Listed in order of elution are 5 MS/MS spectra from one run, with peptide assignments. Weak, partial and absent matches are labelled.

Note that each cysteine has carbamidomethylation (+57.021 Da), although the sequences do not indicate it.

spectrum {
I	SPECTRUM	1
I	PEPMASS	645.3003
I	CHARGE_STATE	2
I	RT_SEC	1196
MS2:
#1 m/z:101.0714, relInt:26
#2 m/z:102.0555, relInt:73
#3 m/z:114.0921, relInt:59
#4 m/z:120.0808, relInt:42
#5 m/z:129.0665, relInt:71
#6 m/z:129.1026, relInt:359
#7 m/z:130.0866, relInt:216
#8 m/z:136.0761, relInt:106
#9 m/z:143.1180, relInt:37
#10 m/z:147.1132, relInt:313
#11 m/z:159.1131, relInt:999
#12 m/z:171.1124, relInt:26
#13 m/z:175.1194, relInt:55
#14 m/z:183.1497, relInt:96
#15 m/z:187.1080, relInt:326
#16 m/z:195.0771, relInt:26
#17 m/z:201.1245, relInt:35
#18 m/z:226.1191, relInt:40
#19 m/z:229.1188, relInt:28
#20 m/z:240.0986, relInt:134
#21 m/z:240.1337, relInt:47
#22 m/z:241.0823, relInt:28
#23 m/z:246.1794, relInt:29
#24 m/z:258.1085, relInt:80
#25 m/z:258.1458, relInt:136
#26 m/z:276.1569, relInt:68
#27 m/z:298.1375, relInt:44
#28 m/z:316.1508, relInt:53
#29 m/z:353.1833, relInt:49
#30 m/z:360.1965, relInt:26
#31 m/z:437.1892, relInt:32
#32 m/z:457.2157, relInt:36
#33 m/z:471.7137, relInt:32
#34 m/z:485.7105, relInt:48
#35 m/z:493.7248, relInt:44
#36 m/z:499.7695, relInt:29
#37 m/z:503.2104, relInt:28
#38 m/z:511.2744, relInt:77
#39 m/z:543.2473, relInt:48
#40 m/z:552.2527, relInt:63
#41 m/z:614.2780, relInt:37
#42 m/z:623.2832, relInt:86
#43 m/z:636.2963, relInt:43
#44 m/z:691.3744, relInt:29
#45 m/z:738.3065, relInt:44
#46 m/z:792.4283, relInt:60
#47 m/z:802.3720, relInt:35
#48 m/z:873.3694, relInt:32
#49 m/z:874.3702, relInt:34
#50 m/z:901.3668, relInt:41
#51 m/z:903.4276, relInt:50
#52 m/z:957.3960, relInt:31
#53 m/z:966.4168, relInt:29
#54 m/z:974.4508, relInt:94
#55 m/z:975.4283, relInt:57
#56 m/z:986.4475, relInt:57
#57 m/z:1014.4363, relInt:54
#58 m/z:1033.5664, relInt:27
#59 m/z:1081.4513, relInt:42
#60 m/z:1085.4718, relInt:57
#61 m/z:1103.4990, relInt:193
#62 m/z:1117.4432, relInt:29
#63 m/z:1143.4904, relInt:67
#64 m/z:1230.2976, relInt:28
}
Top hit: unassigned

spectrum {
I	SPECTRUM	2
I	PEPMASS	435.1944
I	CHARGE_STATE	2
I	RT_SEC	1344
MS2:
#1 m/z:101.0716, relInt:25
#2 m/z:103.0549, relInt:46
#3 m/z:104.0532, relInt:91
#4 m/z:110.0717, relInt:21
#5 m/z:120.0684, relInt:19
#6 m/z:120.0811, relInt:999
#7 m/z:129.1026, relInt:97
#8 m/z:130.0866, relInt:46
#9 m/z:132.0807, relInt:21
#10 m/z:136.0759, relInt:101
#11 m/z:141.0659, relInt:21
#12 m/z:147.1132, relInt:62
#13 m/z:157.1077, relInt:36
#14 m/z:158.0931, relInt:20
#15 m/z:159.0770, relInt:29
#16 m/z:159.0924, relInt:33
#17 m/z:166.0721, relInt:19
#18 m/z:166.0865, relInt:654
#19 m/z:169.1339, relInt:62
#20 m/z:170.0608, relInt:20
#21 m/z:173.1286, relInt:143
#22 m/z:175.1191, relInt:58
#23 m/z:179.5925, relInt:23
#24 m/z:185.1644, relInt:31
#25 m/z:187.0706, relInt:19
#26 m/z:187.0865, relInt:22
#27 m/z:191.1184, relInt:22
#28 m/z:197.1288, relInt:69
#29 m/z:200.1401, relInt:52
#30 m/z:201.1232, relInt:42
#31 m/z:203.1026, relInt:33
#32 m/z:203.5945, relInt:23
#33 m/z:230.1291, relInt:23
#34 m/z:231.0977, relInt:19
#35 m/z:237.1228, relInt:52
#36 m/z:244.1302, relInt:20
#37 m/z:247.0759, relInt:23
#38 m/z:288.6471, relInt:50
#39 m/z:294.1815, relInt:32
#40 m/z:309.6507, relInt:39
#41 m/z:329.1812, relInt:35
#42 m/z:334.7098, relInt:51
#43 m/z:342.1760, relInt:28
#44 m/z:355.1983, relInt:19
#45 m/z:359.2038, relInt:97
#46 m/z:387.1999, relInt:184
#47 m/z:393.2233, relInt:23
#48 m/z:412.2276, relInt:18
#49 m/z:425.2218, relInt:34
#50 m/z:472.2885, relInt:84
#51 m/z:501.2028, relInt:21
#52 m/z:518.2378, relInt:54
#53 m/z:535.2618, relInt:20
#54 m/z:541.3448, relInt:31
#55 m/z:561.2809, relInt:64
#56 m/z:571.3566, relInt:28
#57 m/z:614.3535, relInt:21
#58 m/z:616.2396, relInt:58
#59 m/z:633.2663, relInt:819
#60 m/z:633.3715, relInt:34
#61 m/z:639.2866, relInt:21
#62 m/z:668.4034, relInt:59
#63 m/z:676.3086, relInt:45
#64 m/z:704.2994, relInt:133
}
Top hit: RTEMDAF (confidence 80%)
Fragment matches:
* 104.0532 = imm(M)
* 120.0811 = imm(F)
* 159.0770 = int DA-CO
* 166.0865 = y1
* 187.0706 = int DA
* 203.1026 = int TE-CO
* 231.0977 = int TE
* 237.1228 = y2
* 247.0759 = int MD
* 359.2038 = a3
* 387.1999 = b3
* 518.2378 = b4
* 616.2396 = b5-NH3
* 633.2663 = b5
* 676.3086 = a6
* 704.2994 = b6

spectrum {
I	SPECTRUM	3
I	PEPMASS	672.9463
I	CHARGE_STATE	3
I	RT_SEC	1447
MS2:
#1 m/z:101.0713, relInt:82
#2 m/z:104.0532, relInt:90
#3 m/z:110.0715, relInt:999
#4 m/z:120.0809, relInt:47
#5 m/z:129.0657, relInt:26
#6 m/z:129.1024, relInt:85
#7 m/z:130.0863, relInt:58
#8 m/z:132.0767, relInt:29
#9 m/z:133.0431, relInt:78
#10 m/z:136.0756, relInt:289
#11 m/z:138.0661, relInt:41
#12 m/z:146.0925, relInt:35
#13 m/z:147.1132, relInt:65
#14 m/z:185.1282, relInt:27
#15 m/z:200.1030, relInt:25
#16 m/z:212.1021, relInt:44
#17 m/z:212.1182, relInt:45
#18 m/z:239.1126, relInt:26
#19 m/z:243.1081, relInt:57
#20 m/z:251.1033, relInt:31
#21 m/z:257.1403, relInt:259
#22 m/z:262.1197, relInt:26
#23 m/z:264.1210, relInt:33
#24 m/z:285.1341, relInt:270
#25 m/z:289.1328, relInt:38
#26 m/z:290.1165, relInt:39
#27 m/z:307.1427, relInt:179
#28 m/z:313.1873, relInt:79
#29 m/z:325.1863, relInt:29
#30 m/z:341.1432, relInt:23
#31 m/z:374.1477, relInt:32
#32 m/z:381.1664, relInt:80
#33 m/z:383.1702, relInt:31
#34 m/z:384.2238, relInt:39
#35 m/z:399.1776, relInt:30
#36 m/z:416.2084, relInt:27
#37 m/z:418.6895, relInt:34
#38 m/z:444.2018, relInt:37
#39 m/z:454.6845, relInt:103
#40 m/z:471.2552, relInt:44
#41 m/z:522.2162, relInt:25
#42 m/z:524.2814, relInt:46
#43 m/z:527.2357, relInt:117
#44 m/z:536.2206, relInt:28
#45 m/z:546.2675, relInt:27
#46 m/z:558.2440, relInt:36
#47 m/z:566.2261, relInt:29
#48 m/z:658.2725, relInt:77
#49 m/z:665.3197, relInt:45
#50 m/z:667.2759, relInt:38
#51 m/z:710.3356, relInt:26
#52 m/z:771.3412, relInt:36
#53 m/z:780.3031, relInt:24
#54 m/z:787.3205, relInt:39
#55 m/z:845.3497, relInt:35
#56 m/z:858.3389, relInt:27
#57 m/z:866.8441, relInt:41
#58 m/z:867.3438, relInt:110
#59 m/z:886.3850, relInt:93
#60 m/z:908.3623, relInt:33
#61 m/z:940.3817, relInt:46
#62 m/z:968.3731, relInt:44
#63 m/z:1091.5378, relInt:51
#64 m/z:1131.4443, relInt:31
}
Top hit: none found

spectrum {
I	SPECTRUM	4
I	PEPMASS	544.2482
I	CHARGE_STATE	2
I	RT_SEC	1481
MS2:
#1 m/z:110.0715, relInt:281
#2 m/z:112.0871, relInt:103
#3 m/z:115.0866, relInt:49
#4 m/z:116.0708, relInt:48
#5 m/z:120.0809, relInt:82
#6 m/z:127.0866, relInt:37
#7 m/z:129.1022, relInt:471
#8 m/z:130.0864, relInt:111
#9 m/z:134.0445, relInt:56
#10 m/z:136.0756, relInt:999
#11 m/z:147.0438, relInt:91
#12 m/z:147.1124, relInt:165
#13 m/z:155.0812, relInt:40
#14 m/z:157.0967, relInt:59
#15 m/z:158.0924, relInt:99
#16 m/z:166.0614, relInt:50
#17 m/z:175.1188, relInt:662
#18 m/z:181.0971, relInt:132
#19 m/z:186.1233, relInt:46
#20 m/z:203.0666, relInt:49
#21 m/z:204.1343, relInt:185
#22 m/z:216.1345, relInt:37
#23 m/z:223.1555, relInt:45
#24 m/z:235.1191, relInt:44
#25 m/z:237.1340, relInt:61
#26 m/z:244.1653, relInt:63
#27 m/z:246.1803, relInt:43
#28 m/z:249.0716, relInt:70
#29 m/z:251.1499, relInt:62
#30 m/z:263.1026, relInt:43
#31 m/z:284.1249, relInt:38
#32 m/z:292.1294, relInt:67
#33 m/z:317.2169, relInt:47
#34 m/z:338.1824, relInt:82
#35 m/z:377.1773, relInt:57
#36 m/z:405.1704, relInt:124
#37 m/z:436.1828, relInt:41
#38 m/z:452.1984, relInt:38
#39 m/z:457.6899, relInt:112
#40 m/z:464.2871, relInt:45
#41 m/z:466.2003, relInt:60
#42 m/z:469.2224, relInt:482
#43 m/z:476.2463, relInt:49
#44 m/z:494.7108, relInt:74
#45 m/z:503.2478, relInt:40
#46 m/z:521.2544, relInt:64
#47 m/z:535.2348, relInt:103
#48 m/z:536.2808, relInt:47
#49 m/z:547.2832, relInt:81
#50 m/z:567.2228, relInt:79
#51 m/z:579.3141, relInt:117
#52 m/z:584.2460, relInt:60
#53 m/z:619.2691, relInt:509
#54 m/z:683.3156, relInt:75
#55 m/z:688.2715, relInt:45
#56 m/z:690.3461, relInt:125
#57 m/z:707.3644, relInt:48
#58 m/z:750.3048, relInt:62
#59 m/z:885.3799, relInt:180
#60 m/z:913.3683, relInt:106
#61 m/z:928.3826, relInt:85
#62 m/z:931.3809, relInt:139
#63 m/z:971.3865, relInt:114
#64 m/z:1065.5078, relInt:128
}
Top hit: VGPEVDMYR and a sodium ion in place of a proton (+21.982 Da), position not fixed by the fragments (confidence 90%)
Fragment matches:
* 112.0871 = imm(R-NH3)
* 127.0866 = int GP-CO
* 129.1022 = a2
* 136.0756 = imm(Y)
* 155.0812 = int GP
* 157.0967 = b2
* 158.0924 = y1-NH3
* 175.1188 = y1
* 338.1824 = y2
* 377.1773 = a4
* 405.1704 = b4
* 452.1984 = y3-NH3
* 457.6899 = y7-NH3++
* 466.2003 = y7++
* 469.2224 = y3
* 494.7108 = y8++
* 535.2348 = precursor-H2O++
* 567.2228 = y4-NH3
* 584.2460 = y4
* 619.2691 = b6
* 683.3156 = y5
* 750.3048 = b7
* 885.3799 = a8
* 913.3683 = b8
* 971.3865 = y8-NH3

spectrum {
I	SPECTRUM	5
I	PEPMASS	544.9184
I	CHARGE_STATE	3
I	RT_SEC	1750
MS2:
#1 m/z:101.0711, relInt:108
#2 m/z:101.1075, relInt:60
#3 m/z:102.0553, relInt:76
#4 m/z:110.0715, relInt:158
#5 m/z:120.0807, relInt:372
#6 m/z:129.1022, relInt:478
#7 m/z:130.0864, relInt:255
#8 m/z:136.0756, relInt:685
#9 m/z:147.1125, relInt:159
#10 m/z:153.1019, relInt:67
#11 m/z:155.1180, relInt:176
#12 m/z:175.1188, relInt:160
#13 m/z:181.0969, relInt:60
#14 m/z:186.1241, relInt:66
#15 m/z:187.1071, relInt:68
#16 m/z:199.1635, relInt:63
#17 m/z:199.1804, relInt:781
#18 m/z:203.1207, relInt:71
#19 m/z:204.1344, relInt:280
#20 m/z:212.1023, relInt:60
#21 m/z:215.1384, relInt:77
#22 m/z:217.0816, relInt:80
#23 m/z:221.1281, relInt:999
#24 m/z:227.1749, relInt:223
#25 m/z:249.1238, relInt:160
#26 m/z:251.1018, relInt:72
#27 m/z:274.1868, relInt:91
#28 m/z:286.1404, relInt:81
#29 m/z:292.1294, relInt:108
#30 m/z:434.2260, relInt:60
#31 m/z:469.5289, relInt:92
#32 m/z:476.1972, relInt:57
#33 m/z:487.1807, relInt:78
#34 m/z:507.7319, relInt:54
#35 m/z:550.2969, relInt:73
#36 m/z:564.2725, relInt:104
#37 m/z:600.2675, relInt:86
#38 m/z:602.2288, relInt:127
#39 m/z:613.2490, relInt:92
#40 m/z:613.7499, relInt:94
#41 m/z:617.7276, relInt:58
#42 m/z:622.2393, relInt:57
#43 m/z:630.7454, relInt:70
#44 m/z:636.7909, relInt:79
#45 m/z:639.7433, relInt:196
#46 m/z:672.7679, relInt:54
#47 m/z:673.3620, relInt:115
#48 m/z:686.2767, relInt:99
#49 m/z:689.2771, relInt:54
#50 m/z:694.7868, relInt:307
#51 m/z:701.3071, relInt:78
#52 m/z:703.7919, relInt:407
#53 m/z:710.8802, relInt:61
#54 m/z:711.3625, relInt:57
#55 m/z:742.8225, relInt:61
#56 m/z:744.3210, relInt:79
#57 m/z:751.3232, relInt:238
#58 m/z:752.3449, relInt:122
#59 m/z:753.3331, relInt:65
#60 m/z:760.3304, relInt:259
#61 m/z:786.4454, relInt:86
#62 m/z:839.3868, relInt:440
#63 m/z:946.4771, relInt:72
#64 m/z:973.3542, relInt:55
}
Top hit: LLYQESALQDTEGK plus a calcium ion in place of two protons (+37.947 Da), site not determined (confidence 40%)
Fragment matches:
* 101.0711 = imm(Q)
* 101.1075 = imm(K)
* 102.0553 = imm(E)
* 129.1022 = y1-H2O
* 130.0864 = y1-NH3
* 136.0756 = imm(Y)
* 147.1125 = y1
* 186.1241 = y2-H2O
* 187.1071 = y2-NH3
* 199.1804 = a2
* 204.1344 = y2
* 227.1749 = b2
* 434.2260 = y4
* 469.5289 = y12+++
* 613.2490 = y11-H2O++
* 613.7499 = y11-NH3++
* 694.7868 = y12-H2O++
* 703.7919 = y12++
* 751.3232 = y13-H2O++
* 760.3304 = y13++

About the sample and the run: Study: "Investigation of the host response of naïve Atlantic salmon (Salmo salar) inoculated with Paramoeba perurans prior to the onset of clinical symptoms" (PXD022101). The origin of the sample is Salmo salar. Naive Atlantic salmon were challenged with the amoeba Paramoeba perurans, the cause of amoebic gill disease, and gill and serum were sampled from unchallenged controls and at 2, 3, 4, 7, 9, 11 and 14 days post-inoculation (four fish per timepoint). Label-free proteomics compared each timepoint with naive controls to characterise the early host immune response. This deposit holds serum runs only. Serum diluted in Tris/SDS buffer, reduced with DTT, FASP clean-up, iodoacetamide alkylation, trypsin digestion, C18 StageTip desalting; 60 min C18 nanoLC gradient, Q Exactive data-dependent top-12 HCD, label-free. Digested with trypsin. Instrument: Q Exactive, HCD.